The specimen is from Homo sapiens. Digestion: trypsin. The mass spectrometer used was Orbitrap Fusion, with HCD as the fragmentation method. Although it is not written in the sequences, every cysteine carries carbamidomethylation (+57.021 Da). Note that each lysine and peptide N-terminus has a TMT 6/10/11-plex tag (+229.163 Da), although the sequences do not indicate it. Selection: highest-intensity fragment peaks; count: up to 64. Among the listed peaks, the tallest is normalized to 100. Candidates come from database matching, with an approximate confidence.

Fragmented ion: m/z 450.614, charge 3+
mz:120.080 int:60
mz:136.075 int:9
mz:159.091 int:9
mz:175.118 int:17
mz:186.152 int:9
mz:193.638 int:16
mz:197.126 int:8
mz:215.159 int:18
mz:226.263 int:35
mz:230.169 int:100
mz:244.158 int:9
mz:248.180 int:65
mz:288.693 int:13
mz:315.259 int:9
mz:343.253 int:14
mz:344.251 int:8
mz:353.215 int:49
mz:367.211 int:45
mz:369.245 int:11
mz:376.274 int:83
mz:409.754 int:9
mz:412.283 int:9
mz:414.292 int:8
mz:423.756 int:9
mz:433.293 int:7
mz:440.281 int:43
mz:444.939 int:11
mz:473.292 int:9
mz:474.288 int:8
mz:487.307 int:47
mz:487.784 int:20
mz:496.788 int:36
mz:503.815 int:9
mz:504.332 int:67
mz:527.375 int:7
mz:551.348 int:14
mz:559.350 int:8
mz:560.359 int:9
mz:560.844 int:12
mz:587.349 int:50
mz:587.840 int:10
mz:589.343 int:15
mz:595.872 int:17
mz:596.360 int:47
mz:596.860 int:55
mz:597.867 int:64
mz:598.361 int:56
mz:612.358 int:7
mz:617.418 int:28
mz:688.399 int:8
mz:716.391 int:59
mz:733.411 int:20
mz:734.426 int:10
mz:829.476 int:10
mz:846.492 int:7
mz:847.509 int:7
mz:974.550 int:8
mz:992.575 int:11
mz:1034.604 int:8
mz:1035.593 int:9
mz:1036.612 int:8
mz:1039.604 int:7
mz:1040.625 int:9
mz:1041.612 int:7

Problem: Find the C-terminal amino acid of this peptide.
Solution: Lysine, written K.

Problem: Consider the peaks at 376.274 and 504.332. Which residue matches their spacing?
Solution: Taking the difference yields 128.058, in agreement with glutamine (Q), residue mass 128.059.

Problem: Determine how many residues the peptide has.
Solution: The peptide is 7 residues long.

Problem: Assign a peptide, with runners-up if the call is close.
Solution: RAFELQK (strong, 95%)

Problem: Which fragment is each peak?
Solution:
tag ion	230.169
y1	376.274
y2	504.332
imm F	120.080
b4-17	716.391
b3-17	587.349
y2-17	487.307
b4^2+	367.211
b2-17	440.281
y3	617.418
b4	733.411
b6^2+	487.784
b1^2+	193.638
precursor-17^3+	444.939
b5-17	829.476
y2-17^2+	244.158
b5^2+	423.756
b6	974.550
b5	846.492